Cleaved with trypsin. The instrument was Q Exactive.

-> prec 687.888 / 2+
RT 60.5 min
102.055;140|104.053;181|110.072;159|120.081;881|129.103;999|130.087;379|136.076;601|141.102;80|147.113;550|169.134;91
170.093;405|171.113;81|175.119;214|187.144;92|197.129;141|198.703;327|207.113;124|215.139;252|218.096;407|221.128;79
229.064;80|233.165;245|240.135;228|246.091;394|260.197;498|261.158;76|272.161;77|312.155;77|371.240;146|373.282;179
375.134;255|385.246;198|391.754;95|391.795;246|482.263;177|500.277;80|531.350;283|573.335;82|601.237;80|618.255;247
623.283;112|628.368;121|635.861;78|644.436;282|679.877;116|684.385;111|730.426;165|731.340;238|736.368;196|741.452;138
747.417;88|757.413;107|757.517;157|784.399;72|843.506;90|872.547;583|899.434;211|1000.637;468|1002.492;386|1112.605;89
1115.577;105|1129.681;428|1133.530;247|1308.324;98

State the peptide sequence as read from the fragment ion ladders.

The precursor appears at m/z 687.888 with charge 2+; its neutral mass is 1373.761 Da.

The y ions, taken from the C-terminus, build up from water plus a proton (19.018):
y1 147.113: +128.095 = K
y2 260.197: +113.084 = L/I
y3 373.282: +113.085 = L/I
y5 531.350: +158.068 = a gap that may be A + S, or G + T (this step gives no order)
y6 644.436: +113.086 = L/I
y7 757.517: +113.081 = L/I
y8 872.547: +115.030 = D
y9 1000.637: +128.090 = K
y10 1129.681: +129.044 = E
Gap from the last y ion to MH+: 245.09 = a gap that may be M + N (this step gives no order)

With a proton (1.007) as the starting point, the b ladder from the N-terminus reads:
b2 246.091: +245.084 = a gap that may be M + N (this step gives no order)
b3 375.134: +129.043 = E
b5 618.255: +243.121 = a gap that may be D + K, or R + S (this step gives no order)
b6 731.340: +113.085 = L/I
b? 1002.492: +271.152 = a gap that this step does not resolve
b? 1115.577: +113.085 = L/I
MH+ - H2O - last b ion: 241.18 = a gap that may be K + L/I (this step gives no order)

The steps fix [245.084]EKDLL[158.068]LLK, where a mass stands for residues that they leave open. I and L are not distinguished.

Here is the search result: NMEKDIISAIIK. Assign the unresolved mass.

NM accounts for the 245.084 gap (calc. 245.083).
SA accounts for the 158.068 gap (calc. 158.069).
Whole peptide: calculated 1373.759 Da, measured 1373.761.

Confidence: 0.99
Labelled peaks: 102.055 immonium E; 104.053 immonium M; 129.103 y1-H2O+; 130.087 y1-NH3+; 147.113 y1+; 218.096 a2+; 229.064 b2-NH3+; 246.091 b2+; 260.197 y2+; 272.161 ISA internal; 373.282 y3+; 375.134 b3+; 385.246 IISA internal; 531.350 y5+; 618.255 b5+; 644.436 y6+; 731.340 b6+; 757.517 y7+; 872.547 y8+; 1000.637 y9+; 1002.492 b9+; 1115.577 b10+; 1129.681 y10+